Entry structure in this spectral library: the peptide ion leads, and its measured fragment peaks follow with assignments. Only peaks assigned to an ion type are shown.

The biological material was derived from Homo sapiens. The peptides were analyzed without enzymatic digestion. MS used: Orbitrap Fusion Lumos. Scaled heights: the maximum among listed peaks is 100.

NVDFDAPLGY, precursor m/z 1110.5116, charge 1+
120.081 = 15 imm(F),
182.080 = 9 y1,
186.123 = 53 a2,
214.118 = 43 b2,
239.102 = 14 y2,
268.165 = 31 int. PLG,
282.181 = 8 int. APL,
284.123 = 10 int. DAP,
329.145 = 31 b3,
334.139 = 10 int. FDA,
339.201 = 6 int. APLG,
352.185 = 22 y3,
362.170 = 16 int. VDF,
378.128 = 31 int. DFD,
449.167 = 10 int. DFDA,
449.238 = 100 y4,
520.276 = 15 y5,
574.218 = 5 b5-17,
591.241 = 9 b5,
645.251 = 9 b6-17,
662.276 = 15 b6
Posterior probability: 99%

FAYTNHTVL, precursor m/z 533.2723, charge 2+
120.081 = 100 imm(F),
132.102 = 14 y1,
136.076 = 29 imm(Y),
191.118 = 63 a2,
219.113 = 32 b2,
239.113 = 4 int. HT,
252.109 = 4 int. NH,
292.165 = 10 y5^2,
353.155 = 7 int. TNH,
382.176 = 4 b3,
451.267 = 5 y4-18,
454.204 = 5 int. TNHT,
469.276 = 7 y4,
516.220 = 6 int. YTNH,
583.319 = 5 y5,
666.356 = 4 y6-18,
684.367 = 9 y6,
817.366 = 6 b7-18,
829.419 = 22 y7-18,
835.374 = 6 b7,
847.429 = 45 y7,
900.458 = 5 y8-18,
918.465 = 25 y8
Posterior probability: 99%

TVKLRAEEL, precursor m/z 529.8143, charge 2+
132.102 = 1 y1,
173.128 = 11 a2,
201.123 = 4 b2,
243.134 = 2 y2-18,
617.325 = 3 y5,
730.410 = 11 y6,
798.481 = 5 b7,
840.487 = 1 y7-18,
841.483 = 3 y7-17,
858.504 = 54 y7,
899.534 = 2 a8,
927.524 = 11 b8,
957.572 = 5 y8,
1058.626 = 100 prec
Posterior probability: 99%

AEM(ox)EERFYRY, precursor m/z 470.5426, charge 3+
102.055 = 3 imm(E),
120.081 = 2 imm(F),
136.076 = 3 imm(Y),
173.092 = 20 a2,
182.081 = 1 y1,
201.087 = 8 b2,
458.229 = 1 y6-18^2,
501.245 = 2 y3,
648.314 = 3 y4,
804.411 = 8 y5,
916.425 = 2 y6-17,
933.454 = 24 y6,
1044.486 = 7 y7-18,
1062.497 = 31 y7,
1145.534 = 88 y8-64,
1191.520 = 4 y8-18,
1209.532 = 100 y8,
1274.577 = 45 y9-64,
1320.565 = 15 y9-18,
1338.575 = 47 y9
Posterior probability: 99%

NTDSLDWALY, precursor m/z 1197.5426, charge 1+
159.091 = 57 imm(W),
188.102 = 33 a2,
216.097 = 100 b2,
286.103 = 22 int. TDS-18,
295.165 = 12 y2,
298.139 = 24 int. DSL-18,
304.113 = 25 int. TDS,
316.149 = 37 int. DSL,
331.124 = 27 b3,
373.151 = 64 int. DWA,
415.197 = 13 int. LDW,
418.156 = 54 b4,
431.175 = 37 int. DSLD,
513.229 = 28 b5-18,
514.212 = 37 b5-17,
628.254 = 30 b6-18,
629.242 = 52 b6-17,
646.266 = 35 b6,
814.334 = 24 b7-18,
815.320 = 20 b7-17,
832.341 = 11 b7,
885.374 = 12 b8-18,
886.353 = 19 b8-17,
903.382 = 29 b8
Posterior probability: 99%